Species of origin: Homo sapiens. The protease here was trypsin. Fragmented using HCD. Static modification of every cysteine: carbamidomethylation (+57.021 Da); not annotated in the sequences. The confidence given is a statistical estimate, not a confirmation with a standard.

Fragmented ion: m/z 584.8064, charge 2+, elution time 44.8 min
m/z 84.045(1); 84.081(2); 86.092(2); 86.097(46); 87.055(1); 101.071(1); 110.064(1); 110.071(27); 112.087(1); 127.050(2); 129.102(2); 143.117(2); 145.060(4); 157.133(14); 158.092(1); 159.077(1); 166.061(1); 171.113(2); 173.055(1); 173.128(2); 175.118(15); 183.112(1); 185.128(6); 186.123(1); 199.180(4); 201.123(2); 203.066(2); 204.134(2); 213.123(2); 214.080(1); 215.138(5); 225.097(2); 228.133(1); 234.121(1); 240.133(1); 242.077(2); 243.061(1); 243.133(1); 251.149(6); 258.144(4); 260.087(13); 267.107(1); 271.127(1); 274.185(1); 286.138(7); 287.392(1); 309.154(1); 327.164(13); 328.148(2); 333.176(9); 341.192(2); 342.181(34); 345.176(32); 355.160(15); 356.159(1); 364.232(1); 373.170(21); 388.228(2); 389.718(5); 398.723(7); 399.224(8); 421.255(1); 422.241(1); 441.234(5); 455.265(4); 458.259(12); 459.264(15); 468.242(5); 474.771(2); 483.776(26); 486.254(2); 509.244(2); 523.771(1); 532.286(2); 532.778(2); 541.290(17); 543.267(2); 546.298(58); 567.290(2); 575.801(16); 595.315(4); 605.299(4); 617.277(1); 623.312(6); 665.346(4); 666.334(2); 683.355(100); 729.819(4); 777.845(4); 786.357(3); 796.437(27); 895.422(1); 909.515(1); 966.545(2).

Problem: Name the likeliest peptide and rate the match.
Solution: SN[+0.9840]GLIHSANVR
Estimated confidence: 99%
Not ruled out: nothing close

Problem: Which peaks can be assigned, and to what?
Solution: y(1) 175.118; y(2) 274.185; y(3) 388.228; y(4) 459.264; y(5) 546.298; y(6) 683.355; y(6)^2 342.181; y(7) 796.437; y(7)^2 398.723; y(8) 909.515; y(8)^2 455.265; y(9) 966.545; y(9)^2 483.776; y(10)^2 541.290; b(2) 203.066; b(3) 260.087; b(4) 373.170; b(5) 486.254; b(6) 623.312; b(9) 895.422; y(1)-17 158.092; y(6)-18 665.346; y(6)-17 666.334; y(6)-18^2 333.176; y(7)-18^2 389.718; y(9)-18^2 474.771; y(10)-18^2 532.286; y(10)-17^2 532.778; b(3)-18 242.077; b(3)-17 243.061; b(4)-18 355.160; b(5)-18 468.242; b(6)-18 605.299; a(4) 345.176; a(5) 458.259; a(6) 595.315; precursor-18^2 575.801; GL-28 internal 143.117; N[+0.9840]G-28 internal 145.060; SA internal 159.077; GL internal 171.113; N[+0.9840]G internal 173.055; HS internal 225.097; IH internal 251.149; N[+0.9840]GL internal 286.138; LIH internal 364.232; N[+0.9840]GLI internal 399.224; GLIH internal 421.255; L/I immonium 86.097; N immonium 87.055; H immonium 110.071; R-17 immonium 112.087

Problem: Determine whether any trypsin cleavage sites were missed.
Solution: No site was missed.

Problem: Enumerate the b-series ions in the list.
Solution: b2, b3, b4, b5, b6 and b9.